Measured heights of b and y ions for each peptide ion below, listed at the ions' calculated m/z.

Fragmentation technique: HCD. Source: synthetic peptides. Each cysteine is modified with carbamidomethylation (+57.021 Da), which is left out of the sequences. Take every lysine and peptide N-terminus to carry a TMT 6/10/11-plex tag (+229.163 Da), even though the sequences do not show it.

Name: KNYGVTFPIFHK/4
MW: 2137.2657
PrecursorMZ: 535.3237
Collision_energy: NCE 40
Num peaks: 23
257.171 260 y2++
294.218 10 b1++
330.705 60 y3++
351.239 40 b2++
376.276 509 y1
432.771 60 b3++
435.774 20 y5++
461.282 290 b4++
510.816 430 b5++
513.335 370 y2
561.340 999 b6++
587.428 10 b1
634.874 400 b7++
660.403 280 y3
683.400 20 b8++
739.942 20 b9++
773.487 40 y4
864.534 10 b3
870.540 50 y5
921.556 30 b4
1020.624 30 b5
1121.672 40 b6
1268.740 20 b7

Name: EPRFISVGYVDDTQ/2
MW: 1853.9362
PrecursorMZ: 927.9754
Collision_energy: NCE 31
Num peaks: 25
147.076 140 y1
248.124 110 y2
359.213 260 b1
363.151 10 y3
478.178 20 y4
529.813 40 b7++
558.324 50 b8++
577.246 20 y5
612.367 20 b3
639.856 190 b9++
689.390 140 b10++
746.904 549 b11++
759.435 10 b4
797.331 10 y7
804.417 999 b12++
854.941 210 b13++
872.519 40 b5
959.551 20 b6
1058.620 40 b7
1115.641 30 b8
1278.704 50 b9
1377.773 40 b10
1492.800 30 b11
1496.738 80 y13
1607.827 30 b12

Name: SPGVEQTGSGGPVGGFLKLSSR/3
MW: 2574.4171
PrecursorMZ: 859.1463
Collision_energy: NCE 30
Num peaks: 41
175.119 110 y1
262.151 30 y2
317.202 569 b1
349.183 60 y3
410.266 30 y5++
462.267 60 y4
466.808 10 y6++
471.276 40 b3
540.342 20 y7++
568.853 50 y8++
570.345 150 b4
597.364 130 y9++
695.424 210 y11++
699.387 170 b5
723.935 130 y12++
752.446 120 y13++
795.962 80 y14++
819.525 40 y5
824.473 170 y15++
827.446 230 b6
874.996 120 y16++
928.494 90 b7
932.609 30 y6
939.026 200 y17++
985.515 80 b8
1003.547 170 y18++
1057.586 110 b18++
1072.547 90 b9
1079.677 30 y7
1081.592 60 y20++
1129.569 110 b10
1130.118 999 y21++
1136.699 60 y8
1157.644 40 b20++
1186.590 210 b11
1193.720 190 y9
1201.160 110 b21++
1382.711 40 b13
1389.842 70 y11
1503.885 50 y13
1647.938 40 y15

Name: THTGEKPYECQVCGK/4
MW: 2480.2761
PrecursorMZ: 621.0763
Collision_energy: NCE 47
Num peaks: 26
217.152 10 y2++
234.642 150 b2++
285.166 140 b3++
297.168 100 y3++
313.677 120 b4++
331.218 350 b1
371.554 340 b6+++
376.276 330 y1
378.198 200 b5++
403.905 120 b7+++
433.297 959 y2
458.259 40 b8+++
468.277 330 b2
501.273 30 b9+++
556.827 729 b6++
569.324 80 b3
576.306 40 y10+++
593.328 999 y3
605.353 40 b7++
626.346 50 b4
686.885 90 b8++
692.396 180 y4
751.406 160 b9++
755.389 160 b5
820.455 10 y5
831.422 30 b10++

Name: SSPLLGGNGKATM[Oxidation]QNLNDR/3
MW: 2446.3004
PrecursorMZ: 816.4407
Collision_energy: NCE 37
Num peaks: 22
175.119 999 y1
290.146 80 y2
317.202 450 b1
404.189 60 y3
404.234 559 b2
517.273 60 y4
614.371 380 b4
631.316 90 y5
685.414 280 b10++
720.932 200 b11++
727.455 270 b5
746.891 20 y11++
759.374 80 y6
771.456 280 b12++
784.477 110 b6
841.498 60 b7
844.974 30 b13++
860.934 30 y14++
955.541 70 b8
1012.562 50 b9
1022.544 40 y17++
1137.102 30 b18++